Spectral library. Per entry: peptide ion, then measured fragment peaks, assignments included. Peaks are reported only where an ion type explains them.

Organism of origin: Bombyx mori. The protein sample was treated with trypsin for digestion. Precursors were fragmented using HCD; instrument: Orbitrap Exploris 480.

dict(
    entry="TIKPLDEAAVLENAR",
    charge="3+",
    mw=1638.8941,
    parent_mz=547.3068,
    masses=np.array([158.094, 175.120, 187.146, 197.130, 215.141, 343.172, 360.201, 489.244, 526.256, 597.295, 602.330, 701.402, 772.437, 797.438, 939.526]),
    heights=np.array([15, 81, 31, 17, 21, 9, 26, 57, 12, 8, 100, 50, 19, 16, 17]),
    ion=["y1-NH3", "y1", "a2", "b2-H2O", "b2", "y3-NH3", "y3", "y4", "internal-PLDEA", "internal-PLDEAA", "y5", "y6", "y7", "b7", "b9"]
)
ID confidence: confident, 99%

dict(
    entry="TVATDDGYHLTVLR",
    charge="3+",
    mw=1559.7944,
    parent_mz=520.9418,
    masses=np.array([155.083, 158.093, 173.093, 173.130, 175.120, 183.114, 201.125, 217.083, 223.156, 251.152, 271.179, 272.163, 288.083, 288.205, 301.130, 332.114, 358.154, 369.737, 387.273, 389.132, 451.266, 479.779, 488.323, 537.296, 594.808, 601.407, 636.330, 645.336, 671.840, 680.855, 738.468, 901.527, 958.555, 1073.579, 1188.611]),
    heights=np.array([3, 1, 4, 100, 12, 1, 16, 2, 1, 3, 2, 1, 2, 4, 1, 2, 2, 6, 4, 1, 1, 4, 17, 4, 3, 19, 1, 4, 1, 4, 21, 3, 6, 4, 6]),
    ion=["internal-AT-H2O", "y1-NH3", "internal-AT", "a2", "y1", "b2-H2O", "b2", "internal-TD", "internal-HL-CO", "internal-HL", "y2-NH3", "b3", "internal-DDG", "y2", "internal-YH", "internal-TDD", "internal-GYH", "y6^2", "y3", "internal-TDDG", "y7^2", "y8^2", "y4", "y9^2", "y10^2", "y5", "y11-H2O^2", "y11^2", "y12-H2O^2", "y12^2", "y6", "y7", "y8", "y9", "y10"]
)
ID confidence: confident, 99%